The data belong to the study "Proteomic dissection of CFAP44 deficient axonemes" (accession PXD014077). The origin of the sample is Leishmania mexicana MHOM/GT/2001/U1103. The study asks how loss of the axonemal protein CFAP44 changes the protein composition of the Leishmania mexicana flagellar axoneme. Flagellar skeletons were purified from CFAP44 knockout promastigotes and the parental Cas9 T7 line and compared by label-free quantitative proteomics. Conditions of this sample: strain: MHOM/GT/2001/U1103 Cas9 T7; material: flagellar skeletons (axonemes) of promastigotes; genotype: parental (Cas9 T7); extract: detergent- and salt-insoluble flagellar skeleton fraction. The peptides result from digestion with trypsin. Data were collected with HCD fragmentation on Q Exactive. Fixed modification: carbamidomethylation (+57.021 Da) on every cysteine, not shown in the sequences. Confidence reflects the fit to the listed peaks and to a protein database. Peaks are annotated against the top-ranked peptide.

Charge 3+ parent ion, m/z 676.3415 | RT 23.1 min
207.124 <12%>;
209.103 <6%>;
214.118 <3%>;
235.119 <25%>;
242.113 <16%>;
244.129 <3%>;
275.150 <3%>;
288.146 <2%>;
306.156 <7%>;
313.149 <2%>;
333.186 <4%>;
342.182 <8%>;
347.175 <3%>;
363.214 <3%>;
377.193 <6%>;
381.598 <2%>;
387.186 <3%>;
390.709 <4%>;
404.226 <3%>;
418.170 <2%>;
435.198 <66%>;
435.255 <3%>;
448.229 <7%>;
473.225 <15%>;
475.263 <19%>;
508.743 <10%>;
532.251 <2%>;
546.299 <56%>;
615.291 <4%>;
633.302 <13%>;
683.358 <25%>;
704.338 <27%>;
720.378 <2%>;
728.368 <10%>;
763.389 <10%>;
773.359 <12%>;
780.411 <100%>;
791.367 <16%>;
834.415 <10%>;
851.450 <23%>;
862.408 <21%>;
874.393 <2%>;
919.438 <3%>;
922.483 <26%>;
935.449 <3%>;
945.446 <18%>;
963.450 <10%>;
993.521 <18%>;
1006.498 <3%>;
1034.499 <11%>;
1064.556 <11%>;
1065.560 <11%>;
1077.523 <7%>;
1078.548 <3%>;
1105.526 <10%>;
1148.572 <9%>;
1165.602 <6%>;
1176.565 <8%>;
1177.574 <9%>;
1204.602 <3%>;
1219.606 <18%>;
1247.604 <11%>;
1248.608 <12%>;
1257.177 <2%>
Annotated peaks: y3 +GTR 333.186, y4 +A 404.226, y5 +A 475.263, y6 +A 546.299, y7 +H 683.358, y7²⁺ 342.182, y8 +P 780.411, y8²⁺ 390.709, y9 +A 851.450, y10 +A 922.483, y11 +A 993.521, y12 +A 1064.556, y13 +T 1165.602, b3 +RYD 435.198, b4 +P 532.251, b5 +T 633.302, b6 +A 704.338, b7 +S 791.367, b8 +A 862.408, b9 +T 963.450, b10 +A 1034.499, b11 +A 1105.526, b12 +A 1176.565, b13 +A 1247.604, y8-NH3 763.389, y9-NH3 834.415, y13-NH3 1148.572, y14-NH3 1219.606, b3-NH3 418.170, b5-H2O 615.291, b7-H2O 773.359, b7-H2O²⁺ 387.186, b9-H2O 945.446, b9-H2O²⁺ 473.225, b10-H2O²⁺ 508.743, a10 1006.498, internal PH-CO 207.124, internal HA 209.103, internal AAA 214.118, internal PH 235.119, internal ATA 244.129, internal APH 306.156, internal AAPH 377.193, internal PHAAA 448.229, y12 13C 1065.560, b12 13C 1177.574, b13 13C 1248.608
Peptide call: RYDPTASATAAAAPHAAAGTR 0.99
Mods: none
Elemental formula: C85H135N29O29
Monoisotopic mass: 2025.9980 Da
Mass error: +2.3 ppm
Explained intensity: 91%
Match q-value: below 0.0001
Protein match: Thioesterase-like protein (LMXM_26_1940, E9AYH4)
Position in protein: 229-249
Measured neutral mass: 2026.003 Da